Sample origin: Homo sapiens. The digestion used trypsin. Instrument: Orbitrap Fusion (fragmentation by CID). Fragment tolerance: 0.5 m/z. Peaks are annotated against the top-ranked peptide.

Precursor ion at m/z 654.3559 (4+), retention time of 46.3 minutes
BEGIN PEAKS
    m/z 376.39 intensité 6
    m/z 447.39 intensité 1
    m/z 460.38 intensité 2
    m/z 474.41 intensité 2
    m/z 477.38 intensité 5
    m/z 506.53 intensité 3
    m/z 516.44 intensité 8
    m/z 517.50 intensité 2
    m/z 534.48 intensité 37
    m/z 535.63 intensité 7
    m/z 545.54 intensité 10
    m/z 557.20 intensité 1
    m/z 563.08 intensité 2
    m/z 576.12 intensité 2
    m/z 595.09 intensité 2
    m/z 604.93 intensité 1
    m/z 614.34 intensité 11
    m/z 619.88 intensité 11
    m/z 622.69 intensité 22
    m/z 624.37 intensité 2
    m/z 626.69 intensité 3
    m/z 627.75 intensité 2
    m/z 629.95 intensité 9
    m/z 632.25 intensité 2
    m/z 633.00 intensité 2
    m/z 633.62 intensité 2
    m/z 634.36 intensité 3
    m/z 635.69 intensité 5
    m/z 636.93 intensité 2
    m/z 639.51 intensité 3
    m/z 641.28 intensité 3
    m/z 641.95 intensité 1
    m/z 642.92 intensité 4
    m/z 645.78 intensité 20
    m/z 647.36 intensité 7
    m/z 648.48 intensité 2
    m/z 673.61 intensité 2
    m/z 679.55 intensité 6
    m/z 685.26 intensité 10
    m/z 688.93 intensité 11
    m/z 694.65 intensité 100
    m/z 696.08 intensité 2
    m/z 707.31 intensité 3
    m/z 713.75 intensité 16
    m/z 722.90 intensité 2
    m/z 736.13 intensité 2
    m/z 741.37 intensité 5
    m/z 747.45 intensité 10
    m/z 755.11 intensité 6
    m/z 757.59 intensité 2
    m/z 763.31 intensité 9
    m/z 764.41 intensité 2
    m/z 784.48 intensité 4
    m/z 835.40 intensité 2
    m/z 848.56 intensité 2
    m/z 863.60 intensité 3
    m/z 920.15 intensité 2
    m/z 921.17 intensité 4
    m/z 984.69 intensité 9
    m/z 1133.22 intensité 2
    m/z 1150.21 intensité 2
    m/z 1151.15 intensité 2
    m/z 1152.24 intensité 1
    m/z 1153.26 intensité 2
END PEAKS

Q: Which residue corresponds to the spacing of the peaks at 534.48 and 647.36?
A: The gap is 112.88, which matches leucine or isoleucine (L/I), residue mass 113.08.

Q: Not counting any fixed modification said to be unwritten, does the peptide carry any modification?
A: Yes: a TMT 6/10/11-plex tag on the N-terminus, oxidation on M1, carbamidomethylation on C12 and a TMT 6/10/11-plex tag on K19.

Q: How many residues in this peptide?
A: It has 19 residues.

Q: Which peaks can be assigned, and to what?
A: y1 = 376.39; y2 = 477.38; y3 = 534.48; y4 = 647.36; b6²⁺ = 506.53; b7²⁺ = 563.08; b11²⁺ = 755.11; b13²⁺ = 863.60; b15²⁺ = 984.69; b16³⁺ = 694.65; b17³⁺ = 713.75; y2-NH3 = 460.38; a3 = 634.36; y15³⁺ or b14³⁺ = 614.34; b18³⁺ or a4 = 747.45; y3 iso1 = 535.63; y4 iso1 = 648.48

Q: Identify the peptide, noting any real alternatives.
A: (tmt)-M(ox)REIVHIQAGQC(cam)GNQIGTK(tmt) (firm, 99%)

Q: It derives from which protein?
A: Tubulin beta-6 chain (TUBB6, Q9BUF5), residues 1 to 19.

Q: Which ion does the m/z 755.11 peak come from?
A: The ion observed at m/z 755.11 is b11²⁺. It represents the first 11 residues (MREIVHIQAGQ), charge 2+.

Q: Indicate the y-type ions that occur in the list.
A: y1, y2, y3 and y4.